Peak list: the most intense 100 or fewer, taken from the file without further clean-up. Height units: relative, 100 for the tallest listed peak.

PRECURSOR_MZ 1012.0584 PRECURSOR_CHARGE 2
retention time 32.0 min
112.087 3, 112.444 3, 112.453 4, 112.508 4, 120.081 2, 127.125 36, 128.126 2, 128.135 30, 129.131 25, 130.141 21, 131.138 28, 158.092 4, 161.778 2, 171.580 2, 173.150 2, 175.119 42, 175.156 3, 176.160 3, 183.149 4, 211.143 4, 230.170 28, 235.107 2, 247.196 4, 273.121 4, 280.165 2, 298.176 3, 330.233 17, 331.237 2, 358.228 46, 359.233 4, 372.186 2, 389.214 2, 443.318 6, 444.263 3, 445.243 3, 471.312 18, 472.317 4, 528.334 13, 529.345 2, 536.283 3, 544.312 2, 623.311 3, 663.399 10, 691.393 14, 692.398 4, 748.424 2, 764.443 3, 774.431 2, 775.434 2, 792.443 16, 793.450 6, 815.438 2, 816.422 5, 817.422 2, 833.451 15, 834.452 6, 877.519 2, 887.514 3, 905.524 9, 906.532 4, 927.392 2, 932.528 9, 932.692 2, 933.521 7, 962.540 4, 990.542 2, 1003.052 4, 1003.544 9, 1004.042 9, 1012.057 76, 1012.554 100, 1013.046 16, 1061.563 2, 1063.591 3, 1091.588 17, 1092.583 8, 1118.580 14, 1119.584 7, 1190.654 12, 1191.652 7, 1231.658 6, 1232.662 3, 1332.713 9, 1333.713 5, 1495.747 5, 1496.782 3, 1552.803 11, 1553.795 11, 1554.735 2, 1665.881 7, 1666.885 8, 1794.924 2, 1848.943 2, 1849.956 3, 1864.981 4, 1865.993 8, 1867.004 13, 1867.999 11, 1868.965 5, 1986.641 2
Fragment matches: immonium R-NH3 = 112.087 | immonium F = 120.081 | reporter = 127.125 | reporter = 128.126 | reporter = 128.135 | reporter = 129.131 | reporter = 130.141 | reporter = 131.138 | y1-NH3+ = 158.092 | y1+ = 175.119 | internal-PI-CO = 183.149 | internal-PI = 211.143 | intact tag = 230.170 | internal-SF = 235.107 | y2-NH3+ = 273.121 | internal-PIS-H2O = 280.165 | internal-PIS = 298.176 | a1+ = 330.233 | a1+ isotope = 331.237 | b1+ = 358.228 | b1+ isotope = 359.233 | y3-NH3+ = 372.186 | y3+ = 389.214 | a2+ = 443.318 | internal-PISF = 445.243 | b2+ = 471.312 | b2+ isotope = 472.317 | b3+ = 528.334 | y4+ = 536.283 | internal-PISFV = 544.312 | y5+ = 623.311 | a4+ = 663.399 | b4+ = 691.393 | b4+ isotope = 692.398 | b5-H2O+ = 774.431 | b5+ = 792.443 | b5+ isotope = 793.450 | y7-H2O+ = 815.438 | y7-NH3+ = 816.422 | y7-NH3+ isotope = 817.422 | y7+ = 833.451 | y7+ isotope = 834.452 | b6-H2O+ = 887.514 | b6+ = 905.524 | b6+ isotope = 906.532 | y8+ = 932.528 | b7+ = 962.540 | p-H2O++ = 1003.052 | p-NH3++ = 1003.544 | p-NH3++ isotope = 1004.042 | p++ = 1012.057 | p++ isotope = 1012.554 | y9+ = 1061.563 | a8+ = 1063.591 | b8+ = 1091.588 | b8+ isotope = 1092.583 | y10+ = 1118.580 | y10+ isotope = 1119.584 | b9+ = 1190.654 | b9+ isotope = 1191.652 | y11+ = 1231.658 | y11+ isotope = 1232.662 | y12+ = 1332.713 | y12+ isotope = 1333.713 | y14+ = 1552.803 | y14+ isotope = 1553.795 | y15+ = 1665.881 | y15+ isotope = 1666.885
Candidates, best first:
* [+229.1629]-QLGYTIGEVPISFVDR (99%)
Elemental formula: C90[13C]4H148N21[15N]O27
Calculated mass: 2022.0989 Da
Precursor error: +1.7 ppm
Bonds covered: 13 of 15
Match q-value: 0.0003
Protein match: Dolichol-phosphate mannosyltransferase subunit 1 (DPM1, E1C4N5)
Species: Gallus gallus
Observed mass: 2022.102 Da
Residues whose order the peaks leave open: P10-I11, V14-D15

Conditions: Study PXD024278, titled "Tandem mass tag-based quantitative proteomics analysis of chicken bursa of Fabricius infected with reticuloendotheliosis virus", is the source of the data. Sample origin: Gallus gallus. The sample: strain: specific-pathogen-free chicken; material: bursa of Fabricius; fraction: 5. Digestion of the proteins employed trypsin. Spectra were acquired by HCD fragmentation; the instrument was Q Exactive Plus.